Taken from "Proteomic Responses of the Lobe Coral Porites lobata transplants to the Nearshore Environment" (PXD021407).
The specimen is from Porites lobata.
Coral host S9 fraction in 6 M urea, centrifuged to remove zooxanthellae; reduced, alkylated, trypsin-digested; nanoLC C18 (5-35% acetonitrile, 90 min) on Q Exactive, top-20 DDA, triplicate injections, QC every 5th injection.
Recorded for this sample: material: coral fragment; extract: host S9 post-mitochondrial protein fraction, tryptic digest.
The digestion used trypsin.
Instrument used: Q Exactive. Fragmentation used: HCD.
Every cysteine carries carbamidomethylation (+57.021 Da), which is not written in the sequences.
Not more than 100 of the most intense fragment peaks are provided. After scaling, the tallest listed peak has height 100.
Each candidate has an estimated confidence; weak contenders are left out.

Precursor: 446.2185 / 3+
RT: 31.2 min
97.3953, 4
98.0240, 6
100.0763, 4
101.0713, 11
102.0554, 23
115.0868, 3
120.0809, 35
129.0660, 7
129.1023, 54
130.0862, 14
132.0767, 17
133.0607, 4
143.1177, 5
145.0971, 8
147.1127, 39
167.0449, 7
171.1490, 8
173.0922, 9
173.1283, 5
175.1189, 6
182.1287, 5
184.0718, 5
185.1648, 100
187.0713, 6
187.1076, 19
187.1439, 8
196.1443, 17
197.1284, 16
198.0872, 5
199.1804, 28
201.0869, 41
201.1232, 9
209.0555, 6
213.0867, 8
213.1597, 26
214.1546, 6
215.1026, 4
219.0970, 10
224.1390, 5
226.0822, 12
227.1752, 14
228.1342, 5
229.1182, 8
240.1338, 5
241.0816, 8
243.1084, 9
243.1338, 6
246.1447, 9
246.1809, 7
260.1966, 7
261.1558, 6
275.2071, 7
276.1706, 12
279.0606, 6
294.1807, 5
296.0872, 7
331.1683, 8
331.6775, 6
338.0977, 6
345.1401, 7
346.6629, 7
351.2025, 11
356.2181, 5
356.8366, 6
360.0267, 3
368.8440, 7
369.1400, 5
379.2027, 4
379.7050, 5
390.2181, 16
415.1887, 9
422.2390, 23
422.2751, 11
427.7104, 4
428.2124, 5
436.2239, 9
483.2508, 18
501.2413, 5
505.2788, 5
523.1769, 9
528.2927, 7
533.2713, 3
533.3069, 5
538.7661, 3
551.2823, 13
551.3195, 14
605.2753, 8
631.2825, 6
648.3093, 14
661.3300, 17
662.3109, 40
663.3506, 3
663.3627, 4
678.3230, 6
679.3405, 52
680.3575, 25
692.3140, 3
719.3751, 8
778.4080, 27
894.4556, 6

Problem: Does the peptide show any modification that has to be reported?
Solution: Modifications to report: none.

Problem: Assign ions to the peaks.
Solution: y1 +K (147.11), y2 +K (275.21), y3 +F (422.28), y4 +E (551.32), y5 +E (680.36), y6^2 +V (390.22), y7 +D (894.46), y8^2 +A (483.25), b2 +NQ (243.11), y1-18 (129.10), y1-17 (130.09), y4-18 (533.31), y5-18^2 (331.68), y9-18^2 (538.77), b2-17 (226.08), Imm-Q (101.07), Imm-E (102.06), Imm-F (120.08)

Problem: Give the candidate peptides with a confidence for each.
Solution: NQEADVEEFKK
Assignment confidence: 99%
Likely interfering peptide: IVQEAGFK/2 at m/z 446.25, with b2 (213.16), y2 (294.18), y3 (351.20), y4 (422.24), y5 (551.28), y6 (679.34), y7 (778.41)